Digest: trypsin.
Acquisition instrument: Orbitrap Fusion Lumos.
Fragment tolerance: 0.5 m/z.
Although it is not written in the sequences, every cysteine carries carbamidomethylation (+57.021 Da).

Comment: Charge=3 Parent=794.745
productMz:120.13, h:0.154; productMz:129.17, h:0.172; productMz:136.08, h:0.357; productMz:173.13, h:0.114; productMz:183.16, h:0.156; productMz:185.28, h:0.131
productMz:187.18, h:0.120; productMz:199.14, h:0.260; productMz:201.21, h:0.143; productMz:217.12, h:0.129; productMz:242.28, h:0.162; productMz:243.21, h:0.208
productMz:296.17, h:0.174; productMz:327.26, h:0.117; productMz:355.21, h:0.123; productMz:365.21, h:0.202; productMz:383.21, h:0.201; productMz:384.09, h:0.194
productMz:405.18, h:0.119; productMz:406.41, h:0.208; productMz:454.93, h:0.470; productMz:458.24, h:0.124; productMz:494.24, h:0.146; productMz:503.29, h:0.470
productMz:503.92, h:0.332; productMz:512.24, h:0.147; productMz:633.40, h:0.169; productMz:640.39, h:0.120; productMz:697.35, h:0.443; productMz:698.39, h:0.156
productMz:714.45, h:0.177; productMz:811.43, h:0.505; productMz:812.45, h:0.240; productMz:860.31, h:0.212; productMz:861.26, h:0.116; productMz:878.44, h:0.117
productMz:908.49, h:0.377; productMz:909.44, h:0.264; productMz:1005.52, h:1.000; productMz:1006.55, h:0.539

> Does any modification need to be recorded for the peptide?
Yes. What should be reported: cyclisation to pyroglutamate on the N-terminus.

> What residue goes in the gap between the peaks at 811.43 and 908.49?
The distance between the peaks is 97.06, which fits the residue mass of proline (P), 97.05.

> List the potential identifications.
{"(-17.03)-QALSEQGYYLQLPPPPEDLLK": "99%"}

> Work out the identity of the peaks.
mz,ion
187.18,y3 2+
714.45,y6
811.43,y7
406.41,y7 2+
908.49,y8
454.93,y8 2+
503.29,y9 2+
183.16,b2
296.17,b3
383.21,b4
512.24,b5
640.39,b6
697.35,b7
860.31,b8
129.17,y1-H2O
242.28,y2-H2O
243.21,y2-NH3
365.21,b4-H2O
494.24,b5-H2O
355.21,a4 or y3-H2O
1005.52,y9 or b18 2+
136.08,immonium Y
698.39,b7 isotope
812.45,y7 isotope
861.26,b8 isotope
909.44,y8 isotope

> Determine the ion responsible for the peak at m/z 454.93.
The identity of the m/z 454.93 peak is y8 2+: the last 8 residues (PPPEDLLK), charge 2+.

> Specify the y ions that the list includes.
y3, y6, y7, y8 and y9.

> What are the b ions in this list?
b2, b3, b4, b5, b6, b7 and b8.

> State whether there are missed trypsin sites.
The peptide contains none.